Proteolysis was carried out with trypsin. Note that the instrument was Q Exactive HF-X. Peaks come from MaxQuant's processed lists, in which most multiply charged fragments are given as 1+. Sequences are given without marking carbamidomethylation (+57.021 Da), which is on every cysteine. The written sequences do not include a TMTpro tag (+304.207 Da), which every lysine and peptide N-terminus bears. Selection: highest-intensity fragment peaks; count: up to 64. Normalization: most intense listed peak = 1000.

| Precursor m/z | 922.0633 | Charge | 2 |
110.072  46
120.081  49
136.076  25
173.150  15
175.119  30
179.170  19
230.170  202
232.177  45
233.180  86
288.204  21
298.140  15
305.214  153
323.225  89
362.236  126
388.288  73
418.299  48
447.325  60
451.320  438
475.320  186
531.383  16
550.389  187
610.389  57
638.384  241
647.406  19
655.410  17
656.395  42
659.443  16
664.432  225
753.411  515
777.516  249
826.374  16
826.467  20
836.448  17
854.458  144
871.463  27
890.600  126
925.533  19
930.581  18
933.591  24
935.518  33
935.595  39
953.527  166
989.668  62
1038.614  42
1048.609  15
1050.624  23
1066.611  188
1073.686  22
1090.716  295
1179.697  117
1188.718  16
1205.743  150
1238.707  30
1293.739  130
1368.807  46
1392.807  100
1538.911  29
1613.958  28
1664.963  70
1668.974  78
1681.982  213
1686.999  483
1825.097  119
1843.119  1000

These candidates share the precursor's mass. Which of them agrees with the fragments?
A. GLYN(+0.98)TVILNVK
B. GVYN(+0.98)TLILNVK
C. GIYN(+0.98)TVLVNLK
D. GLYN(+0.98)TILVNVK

A, peptide GLYN(+0.98)TVILNVK.

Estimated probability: 0.99
Interpreted peaks: 451.320 y1, 550.389 y2, 664.432 y3, 777.516 y4, 890.600 y5, 989.668 y6, 1090.716 y7, 1205.743 y8, 1368.807 y9, 362.236 b1, 475.320 b2, 638.384 b3, 753.411 b4, 854.458 b5, 953.527 b6, 1066.611 b7, 1179.697 b8, 1293.739 b9, 1392.807 b10, 647.406 y3-NH3, 1073.686 y7-NH3, 1188.718 y8-NH3, 836.448 b5-H2O, 935.518 b6-H2O, 1048.609 b7-H2O, 447.325 a2, 610.389 a3, 826.467 a5, 925.533 a6, 1038.614 a7, 1843.119 prec, 136.076 immonium Y, 305.214 tag ion